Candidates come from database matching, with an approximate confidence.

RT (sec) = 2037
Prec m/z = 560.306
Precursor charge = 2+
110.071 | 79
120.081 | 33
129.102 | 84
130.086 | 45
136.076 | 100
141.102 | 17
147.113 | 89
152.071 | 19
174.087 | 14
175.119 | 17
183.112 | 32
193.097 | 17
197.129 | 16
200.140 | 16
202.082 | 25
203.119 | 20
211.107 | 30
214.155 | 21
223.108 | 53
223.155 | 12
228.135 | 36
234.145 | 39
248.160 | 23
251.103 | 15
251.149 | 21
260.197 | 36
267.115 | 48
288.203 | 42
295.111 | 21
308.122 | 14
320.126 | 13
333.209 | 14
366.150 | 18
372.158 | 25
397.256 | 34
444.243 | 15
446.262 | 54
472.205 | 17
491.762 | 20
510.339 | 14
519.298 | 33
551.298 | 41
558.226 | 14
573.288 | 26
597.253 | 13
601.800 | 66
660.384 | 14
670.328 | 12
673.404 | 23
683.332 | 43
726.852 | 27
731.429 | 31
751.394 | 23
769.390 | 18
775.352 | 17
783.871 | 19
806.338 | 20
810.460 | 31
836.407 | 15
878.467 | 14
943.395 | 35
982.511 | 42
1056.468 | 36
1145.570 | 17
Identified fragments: 147.113 y1 +K, 234.145 y2 +S, 333.209 y3 +V, 660.384 y6 +DLV, 731.429 y7 +A, 878.467 y8 +M(ox), 129.102 y1-H2O, 130.086 y1-NH3, 372.158 b3-NH3, 558.226 b5-NH3, 670.328 b6-H2O, 769.390 b7-H2O, 214.155 a2, 551.298 precursor-H2O 2+
Best candidate: QLM(ox)ADLVVSK, probability 99%
Modified residues: oxidation on M3 | Formula: C48H86N12O16S | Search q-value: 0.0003 | Observed mass: 1118.597 Da
Probably co-isolated: INSYGYGDHYIHIK, charge 3, m/z 560.61; its peaks: 228.135 b2, 260.197 y2, 397.256 y3, 510.339 y4, 673.404 y5, 810.460 y6, 982.511 y8, 1145.570 y9

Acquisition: Species in the dataset: Homo sapiens and Mus musculus. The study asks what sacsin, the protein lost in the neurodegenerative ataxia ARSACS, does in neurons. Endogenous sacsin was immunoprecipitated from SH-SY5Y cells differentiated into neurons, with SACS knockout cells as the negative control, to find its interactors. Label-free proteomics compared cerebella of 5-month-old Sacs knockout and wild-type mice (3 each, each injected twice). Sample conditions: strain: C57BL/6; material: cerebellum; genotype: wild type; extract: whole tissue lysate (8 M urea); method: Orbitrap Exploris 480. Digested with trypsin. Ions fragmented via HCD.